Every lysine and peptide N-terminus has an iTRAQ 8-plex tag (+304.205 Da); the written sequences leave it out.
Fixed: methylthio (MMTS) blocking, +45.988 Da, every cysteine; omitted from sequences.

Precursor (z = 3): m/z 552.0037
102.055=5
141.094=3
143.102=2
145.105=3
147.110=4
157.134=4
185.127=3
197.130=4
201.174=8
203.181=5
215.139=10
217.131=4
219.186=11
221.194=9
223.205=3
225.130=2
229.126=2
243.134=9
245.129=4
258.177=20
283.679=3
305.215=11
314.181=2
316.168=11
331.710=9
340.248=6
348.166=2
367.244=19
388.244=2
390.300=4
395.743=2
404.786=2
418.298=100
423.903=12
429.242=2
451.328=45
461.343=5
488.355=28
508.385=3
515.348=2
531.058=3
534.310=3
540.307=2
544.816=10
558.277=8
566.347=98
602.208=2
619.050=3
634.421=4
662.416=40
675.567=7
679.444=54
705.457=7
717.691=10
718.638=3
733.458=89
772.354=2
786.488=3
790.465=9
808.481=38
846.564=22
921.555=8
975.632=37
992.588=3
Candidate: LPFAIEIDK
Reliability: very strong, 99%
Modifications: only the fixed ones
Molecular formula: C64[13C]14H128N16[15N]2O20
Precursor error: -4.2 ppm
Backbone bonds with an ion: 8 of 8
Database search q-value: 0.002
Observed mass: 1652.989 Da
Peaks accounted for:
102.055=5 Imm-E
141.094=3 unassigned
143.102=2 unassigned
145.105=3 unassigned
147.110=4 unassigned
157.134=4 int. AI-28
185.127=3 int. AI
197.130=4 unassigned
201.174=8 unassigned
203.181=5 unassigned
215.139=10 int. IE-28
217.131=4 int. PF-28
219.186=11 unassigned
221.194=9 unassigned
223.205=3 unassigned
225.130=2 unassigned
229.126=2 unassigned
243.134=9 int. IE
245.129=4 int. PF
258.177=20 unassigned
283.679=3 y2(2+)
305.215=11 tag ion
314.181=2 unassigned
316.168=11 int. PFA
331.710=9 y3-17(2+)
340.248=6 unassigned
348.166=2 unassigned
367.244=19 unassigned
388.244=2 unassigned
390.300=4 a1
395.743=2 y4-18(2+)
404.786=2 unassigned
418.298=100 b1
423.903=12 unassigned
429.242=2 unassigned
451.328=45 y1
461.343=5 unassigned
488.355=28 unassigned
508.385=3 unassigned
515.348=2 b2
531.058=3 unassigned
534.310=3 unassigned
540.307=2 unassigned
544.816=10 unassigned
558.277=8 unassigned
566.347=98 y2
602.208=2 unassigned
619.050=3 unassigned
634.421=4 a3
662.416=40 b3
675.567=7 unassigned
679.444=54 y3
705.457=7 a4
717.691=10 unassigned
718.638=3 unassigned
733.458=89 b4
772.354=2 unassigned
786.488=3 unassigned
790.465=9 y4-18
808.481=38 y4
846.564=22 b5
921.555=8 y5
975.632=37 unassigned
992.588=3 y6

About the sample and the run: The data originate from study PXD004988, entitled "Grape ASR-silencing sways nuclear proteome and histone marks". Sample origin: Vitis vinifera. The sample: strain: 41B embryogenic cell line; material: nuclei of embryogenic suspension cells; medium: half-strength MS medium with glycerol, maltose and naphthoxyacetic acid; extract: NaCl fraction (nucleosolic proteins); itraq mix: wild type (4 channels) and VvMSA-RNAi (4 channels). The digestion used trypsin. Acquired on LTQ Orbitrap Velos.